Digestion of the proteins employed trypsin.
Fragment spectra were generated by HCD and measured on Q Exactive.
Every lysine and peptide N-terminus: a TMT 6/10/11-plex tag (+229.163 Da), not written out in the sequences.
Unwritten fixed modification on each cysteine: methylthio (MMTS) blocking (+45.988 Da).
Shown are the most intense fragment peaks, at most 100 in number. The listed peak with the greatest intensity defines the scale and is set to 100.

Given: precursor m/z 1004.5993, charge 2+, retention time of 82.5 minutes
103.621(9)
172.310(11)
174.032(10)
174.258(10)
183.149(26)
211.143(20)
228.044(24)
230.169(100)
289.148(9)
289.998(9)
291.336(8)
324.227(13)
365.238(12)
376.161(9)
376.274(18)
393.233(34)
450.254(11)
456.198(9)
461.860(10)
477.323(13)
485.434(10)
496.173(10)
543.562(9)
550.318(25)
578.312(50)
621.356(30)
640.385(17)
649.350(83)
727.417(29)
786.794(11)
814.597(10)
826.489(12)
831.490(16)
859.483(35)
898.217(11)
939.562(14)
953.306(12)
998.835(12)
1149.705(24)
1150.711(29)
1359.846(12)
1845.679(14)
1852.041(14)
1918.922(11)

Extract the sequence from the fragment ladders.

The precursor ion at m/z 1004.5993 carries charge 2+, so its neutral mass is 2007.184 Da.

Start at 19.018 (water plus a proton) and follow the y series from the C-terminus:
y1 376.274: +357.256 = K(+229.16)
y2 477.323: +101.049 = T
y3 640.385: +163.062 = Y
y4 727.417: +87.032 = S
y5 826.489: +99.072 = V
y6 939.562: +113.073 = L/I
y8 1149.705: +210.143 = possibly L/I + P
y10 1359.846: +210.141 = possibly L/I + P
The gap from the last y ion to the whole peptide (MH+) is 648.35, which corresponds to a gap (residues unknown)

b fragments, read from the N-terminus, starting with one proton (1.007):
b1 393.233: +392.226 = Y with the terminal +229.16
b2 450.254: +57.021 = G
b3 578.312: +128.058 = Q
b4 649.350: +71.038 = A
b6 859.483: +210.133 = possibly L/I + P

The steps fix YGQA(210.133 Da)(210.143 Da)LVSYTK, where a mass stands for residues that they leave open. I and L are not distinguished.

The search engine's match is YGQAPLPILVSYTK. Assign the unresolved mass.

210.133: PL, 210.137 by calculation
210.143: PI, 210.137 by calculation
The whole peptide comes to 2007.181 Da, against 2007.184 measured.

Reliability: confident, 99%
Explained peaks: 376.274 y1 +K | 477.323 y2 +T | 640.385 y3 +Y | 727.417 y4 +S | 826.489 y5 +V | 939.562 y6 +L | 1149.705 y8 +PI | 1359.846 y10 +PL | 393.233 b1 +Y | 450.254 b2 +G | 578.312 b3 +Q | 649.350 b4 +A | 859.483 b6 +PL | 365.238 a1 | 550.318 a3 | 621.356 a4 | 831.490 a6 | 183.149 int PL-CO | 211.143 int PL | 324.227 int LPI | 230.169 whole tag | 1150.711 y8 13C